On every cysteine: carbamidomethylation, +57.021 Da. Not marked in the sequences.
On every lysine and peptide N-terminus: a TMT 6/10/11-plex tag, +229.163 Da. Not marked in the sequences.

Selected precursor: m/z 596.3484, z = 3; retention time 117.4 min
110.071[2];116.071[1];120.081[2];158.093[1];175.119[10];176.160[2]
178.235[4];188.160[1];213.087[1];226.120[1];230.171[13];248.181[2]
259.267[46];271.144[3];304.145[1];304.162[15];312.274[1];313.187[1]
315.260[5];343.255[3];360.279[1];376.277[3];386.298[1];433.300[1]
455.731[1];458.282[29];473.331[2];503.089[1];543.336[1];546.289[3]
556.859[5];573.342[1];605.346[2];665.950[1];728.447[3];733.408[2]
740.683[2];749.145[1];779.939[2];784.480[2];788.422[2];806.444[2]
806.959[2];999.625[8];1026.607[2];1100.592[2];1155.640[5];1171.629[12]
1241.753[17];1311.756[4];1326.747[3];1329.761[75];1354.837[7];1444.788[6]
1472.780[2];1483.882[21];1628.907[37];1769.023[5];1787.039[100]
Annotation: [(175.119, "y1 +R"), (304.162, "y2 +E"), (546.289, "y4 +LE"), (788.422, "y6 +LE"), (573.342, "y7++ +K"), (1329.761, "y9 +PS"), (1444.788, "y10 +D"), (343.255, "b1 +I"), (458.282, "b2 +D"), (999.625, "b5 +PSK"), (556.859, "b6++ +L"), (1241.753, "b7 +E"), (1354.837, "b8 +L"), (1483.882, "b9 +E"), (806.959, "b10++ +E"), (158.093, "y1-NH3"), (1311.756, "y9-H2O"), (315.260, "a1"), (1787.039, "precursor"), (213.087, "internal DP"), (784.480, "internal PSKLE"), (230.171, "tag ion")]
What it could be:
#1 IDPSKLELEER	0.99
PTMs: only the fixed ones
Theoretical neutral mass: 1786.0242 Da
Error: -0.5 ppm
Explained intensity: 67%
Neutral mass: 1786.023 Da

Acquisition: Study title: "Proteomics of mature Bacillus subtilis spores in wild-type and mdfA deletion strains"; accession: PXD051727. The sample under study is from Bacillus subtilis PY79. Protease: trypsin. These spectra were measured on Orbitrap Fusion.